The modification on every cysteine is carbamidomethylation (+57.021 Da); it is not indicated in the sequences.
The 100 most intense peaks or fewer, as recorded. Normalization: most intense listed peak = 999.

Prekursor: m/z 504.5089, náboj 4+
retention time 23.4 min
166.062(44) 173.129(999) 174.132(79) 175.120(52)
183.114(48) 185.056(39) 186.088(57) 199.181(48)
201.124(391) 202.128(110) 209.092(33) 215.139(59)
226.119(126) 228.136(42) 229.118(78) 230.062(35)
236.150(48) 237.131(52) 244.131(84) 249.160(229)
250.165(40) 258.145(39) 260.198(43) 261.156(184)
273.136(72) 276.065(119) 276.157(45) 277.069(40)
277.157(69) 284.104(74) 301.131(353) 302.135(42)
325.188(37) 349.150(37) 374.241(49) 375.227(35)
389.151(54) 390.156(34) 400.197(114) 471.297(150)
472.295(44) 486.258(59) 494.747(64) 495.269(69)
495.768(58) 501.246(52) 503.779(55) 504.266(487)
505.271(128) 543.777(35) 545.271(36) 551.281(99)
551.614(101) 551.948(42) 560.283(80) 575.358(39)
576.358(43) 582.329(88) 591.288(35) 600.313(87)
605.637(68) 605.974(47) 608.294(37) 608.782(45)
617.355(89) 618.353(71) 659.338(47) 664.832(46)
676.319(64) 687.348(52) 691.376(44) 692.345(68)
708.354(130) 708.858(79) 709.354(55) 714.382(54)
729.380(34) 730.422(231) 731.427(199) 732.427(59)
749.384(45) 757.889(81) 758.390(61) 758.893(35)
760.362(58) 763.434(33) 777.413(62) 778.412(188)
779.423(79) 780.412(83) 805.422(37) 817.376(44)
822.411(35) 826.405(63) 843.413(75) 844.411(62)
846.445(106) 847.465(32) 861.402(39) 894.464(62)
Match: SLYHVSLEDKEDQPLNK
Probability: 0.99
Modified residues: none
Calculated mass: 2014.0007 Da
Precursor error: +2.9 ppm
Bonds covered: 13 of 16
Neutral mass: 2014.006 Da
Fragment annotation:
| m/z | ion |
|---|---|
| 173.129 | a2 |
| 201.124 | b2 |
| 301.131 | int YH |
| 249.160 | int LY-CO |
| 261.156 | y2 |
| 471.297 | y4 |
| 708.354 | y12++ |
| 226.119 | int QP |
| 400.197 | int YHV |
| 202.128 | b2 iso1 |
| 551.614 | y14+++ iso1 |
| 551.281 | y14+++ |
| 582.329 | y5-NH3 |
| 600.313 | b5 |
| 244.131 | y2-NH3 |
| 757.889 | y13++ |
| 708.858 | y12++ iso1 |
| 174.132 | a2 iso1 |
| 843.413 | y7 |
| 273.136 | int YH-CO |
| 277.157 | int LY |
| 605.637 | y15+++ |
| 844.411 | y7 iso1 |
| 758.390 | y13++ iso1 |
| 486.258 | y8++ |
| 709.354 | y12++ iso2 |
| 714.382 | y6 |
| 687.348 | b6 |
| 501.246 | b4 |
| 374.241 | y3 |
| 236.150 | y4++ |
| 183.114 | b2-H2O |
| 605.974 | y15+++ iso1 |
| 664.832 | y11++ |
| 749.384 | y13-NH3++ |
| 302.135 | int YH iso1 |
| 228.136 | int LN |
| 551.948 | y14+++ iso2 |
| 250.165 | int LY-CO iso1 |
| 258.145 | int KE |
| 325.188 | int PLN |
| 608.294 | y10++ |
| 758.893 | y13++ iso2 |
| 543.777 | y9++ |

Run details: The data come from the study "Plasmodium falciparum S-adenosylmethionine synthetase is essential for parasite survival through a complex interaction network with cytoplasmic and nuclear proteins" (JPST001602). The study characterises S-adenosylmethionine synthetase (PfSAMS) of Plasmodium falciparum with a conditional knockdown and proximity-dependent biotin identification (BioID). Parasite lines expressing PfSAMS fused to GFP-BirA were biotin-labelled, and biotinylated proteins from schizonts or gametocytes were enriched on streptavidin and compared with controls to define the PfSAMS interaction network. The sample: organism: Plasmodium falciparum; strain: NF54; extract: streptavidin pull-down of biotinylated proteins; method: nanoLC-MS/MS Orbitrap Exploris 480 DDA positive mode. Cleaved with trypsin. These are HCD spectra.